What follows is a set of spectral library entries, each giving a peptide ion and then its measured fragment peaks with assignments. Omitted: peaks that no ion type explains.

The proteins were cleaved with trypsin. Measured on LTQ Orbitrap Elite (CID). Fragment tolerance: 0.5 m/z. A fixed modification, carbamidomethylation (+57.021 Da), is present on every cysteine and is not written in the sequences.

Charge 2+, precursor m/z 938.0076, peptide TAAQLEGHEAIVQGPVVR
453.37 7 y4-NH3
470.44 14 y4
510.35 13 y5-NH3
527.36 54 y5
528.36 14 y5 13C
614.36 7 b6
637.51 15 y6-H2O
638.47 22 y6-NH3
655.49 54 y6
656.49 26 y6 13C
737.51 8 y7-NH3
752.83 17 y14++
754.52 100 y7
755.49 63 y7 13C
780.48 15 a8
790.48 13 b8-H2O
808.48 49 b8
809.50 30 b8 13C
852.44 64 y16++
867.66 49 y8
868.64 32 y8 13C
909.48 8 a9
1008.48 34 b10
1009.58 23 b10 13C
1049.67 7 y10-H2O
1050.57 11 y10-NH3
1067.69 67 y10
1121.57 40 b11
1204.75 44 y11
1220.72 25 b12
1261.78 71 y12
1348.78 9 b13
1390.85 30 y13
1503.98 10 y14
ID confidence: 99%